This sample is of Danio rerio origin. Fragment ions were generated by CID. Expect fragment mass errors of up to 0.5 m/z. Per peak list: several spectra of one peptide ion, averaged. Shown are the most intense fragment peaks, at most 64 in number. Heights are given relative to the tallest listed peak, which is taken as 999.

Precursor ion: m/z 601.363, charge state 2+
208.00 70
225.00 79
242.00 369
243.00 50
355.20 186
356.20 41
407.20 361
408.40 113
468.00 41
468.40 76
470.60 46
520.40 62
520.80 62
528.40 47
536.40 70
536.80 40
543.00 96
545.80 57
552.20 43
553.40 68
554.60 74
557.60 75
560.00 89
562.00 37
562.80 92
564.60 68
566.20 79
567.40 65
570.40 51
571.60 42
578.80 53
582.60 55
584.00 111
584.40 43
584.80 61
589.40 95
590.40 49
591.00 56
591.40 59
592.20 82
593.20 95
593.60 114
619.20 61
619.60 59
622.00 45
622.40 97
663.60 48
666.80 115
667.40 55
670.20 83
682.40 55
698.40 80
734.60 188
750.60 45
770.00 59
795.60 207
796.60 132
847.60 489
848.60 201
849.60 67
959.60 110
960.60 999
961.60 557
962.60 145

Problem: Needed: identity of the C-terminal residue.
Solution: K = lysine.

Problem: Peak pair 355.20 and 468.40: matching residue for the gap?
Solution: The gap comes to 113.20. The residue that fits is leucine or isoleucine (L/I), residue mass 113.08.

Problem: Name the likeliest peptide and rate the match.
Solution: IQIIDVIYPK
Posterior probability: 99%

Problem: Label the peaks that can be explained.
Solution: 225.00 [b2-NH3], 242.00 [b2], 355.20 [b3], 356.20 [b3 iso1], 407.20 [y3], 408.40 [y3 iso1], 468.40 [b4], 520.40 [y4], 592.20 [prec-H2O(2+)], 593.20 [prec-NH3(2+)], 682.40 [b6], 734.60 [y6], 795.60 [b7], 796.60 [b7 iso1], 847.60 [y7], 848.60 [y7 iso1], 960.60 [y8], 961.60 [y8 iso1]